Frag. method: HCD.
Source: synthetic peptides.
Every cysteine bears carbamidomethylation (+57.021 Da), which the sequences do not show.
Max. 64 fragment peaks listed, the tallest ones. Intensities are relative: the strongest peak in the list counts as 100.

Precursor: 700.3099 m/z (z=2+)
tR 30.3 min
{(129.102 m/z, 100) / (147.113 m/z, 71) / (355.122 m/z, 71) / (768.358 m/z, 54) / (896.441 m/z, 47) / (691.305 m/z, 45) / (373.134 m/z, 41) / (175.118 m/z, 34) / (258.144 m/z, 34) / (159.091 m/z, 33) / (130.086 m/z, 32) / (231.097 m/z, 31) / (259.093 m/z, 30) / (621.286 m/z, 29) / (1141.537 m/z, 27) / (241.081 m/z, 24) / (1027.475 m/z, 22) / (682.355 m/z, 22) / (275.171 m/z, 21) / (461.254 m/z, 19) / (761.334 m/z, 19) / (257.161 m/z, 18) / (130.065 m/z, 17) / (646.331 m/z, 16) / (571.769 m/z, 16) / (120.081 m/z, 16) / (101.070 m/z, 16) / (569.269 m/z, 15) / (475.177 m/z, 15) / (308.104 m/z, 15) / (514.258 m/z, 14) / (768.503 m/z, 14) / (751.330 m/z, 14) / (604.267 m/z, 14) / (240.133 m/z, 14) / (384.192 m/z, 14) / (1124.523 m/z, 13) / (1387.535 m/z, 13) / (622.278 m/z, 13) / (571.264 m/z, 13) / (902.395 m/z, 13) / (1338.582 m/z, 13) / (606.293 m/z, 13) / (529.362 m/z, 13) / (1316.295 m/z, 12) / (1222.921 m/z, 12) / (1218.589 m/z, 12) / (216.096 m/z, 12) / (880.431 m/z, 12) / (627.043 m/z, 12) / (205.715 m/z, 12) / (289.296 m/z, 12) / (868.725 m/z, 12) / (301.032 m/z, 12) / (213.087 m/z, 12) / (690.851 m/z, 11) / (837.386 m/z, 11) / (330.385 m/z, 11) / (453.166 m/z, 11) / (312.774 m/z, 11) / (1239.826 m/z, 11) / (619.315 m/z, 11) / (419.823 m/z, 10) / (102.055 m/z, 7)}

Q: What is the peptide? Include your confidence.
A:
1. EENMKFCWQK	0.99

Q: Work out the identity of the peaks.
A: 147.113 -> y(1) | 275.171 -> y(2) | 461.254 -> y(3) | 621.286 -> y(4) | 768.358 -> y(5) | 896.441 -> y(6) | 1027.475 -> y(7) | 1141.537 -> y(8) | 571.264 -> y(8)^2 | 259.093 -> b(2) | 373.134 -> b(3) | 129.102 -> y(1)-H2O | 130.086 -> y(1)-NH3 | 257.161 -> y(2)-H2O | 258.144 -> y(2)-NH3 | 604.267 -> y(4)-NH3 | 751.330 -> y(5)-NH3 | 1124.523 -> y(8)-NH3 | 241.081 -> b(2)-H2O | 355.122 -> b(3)-H2O | 761.334 -> b(6)-H2O | 102.055 -> a(1) | 231.097 -> a(2) | 691.305 -> precursor-H2O^2 | 308.104 -> int(FC) | 475.177 -> int(CWQ) | 622.278 -> int(KFCW) | 101.070 -> immonium Q | 120.081 -> immonium F | 159.091 -> immonium W | 571.769 -> y(8)^2+i